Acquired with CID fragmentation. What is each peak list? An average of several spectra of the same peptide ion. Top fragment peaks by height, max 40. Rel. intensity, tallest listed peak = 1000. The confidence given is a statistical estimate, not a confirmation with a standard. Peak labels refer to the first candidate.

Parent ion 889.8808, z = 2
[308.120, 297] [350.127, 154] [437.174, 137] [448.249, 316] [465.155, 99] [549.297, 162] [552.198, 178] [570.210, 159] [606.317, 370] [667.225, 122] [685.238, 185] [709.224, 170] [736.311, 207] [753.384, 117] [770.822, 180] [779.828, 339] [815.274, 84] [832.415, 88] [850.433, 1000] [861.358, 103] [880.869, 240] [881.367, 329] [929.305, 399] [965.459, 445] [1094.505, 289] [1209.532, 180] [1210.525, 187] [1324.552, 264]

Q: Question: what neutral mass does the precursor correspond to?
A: 1777.747 Da. Working: subtract the proton mass 1.00728 from the m/z, then multiply by 2.

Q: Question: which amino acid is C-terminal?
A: It is lysine (K).

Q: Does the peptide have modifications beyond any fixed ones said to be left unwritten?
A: No, there is none to report.

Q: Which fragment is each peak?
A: 448.249 = y4, 549.297 = y5, 606.317 = y6, 753.384 = y7, 850.433 = y8, 965.459 = y9, 1094.505 = y10, 1209.532 = y11, 1324.552 = y12, 736.311 = y13++, 779.828 = y14++, 861.358 = y15++, 308.120 = b3, 570.210 = b5, 685.238 = b6, 929.305 = b8, 770.822 = y14-H2O++, 437.174 = b4-H2O, 552.198 = b5-H2O, 667.225 = b6-H2O, 880.869 = parent-H2O++, 350.127 = int(SFD), 465.155 = int(SFDD), 881.367 = parent-H2O++ isotope, 1210.525 = y11 isotope

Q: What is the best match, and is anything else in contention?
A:
1. GYSFDDEDPFGTGPFK (near certain, 99%)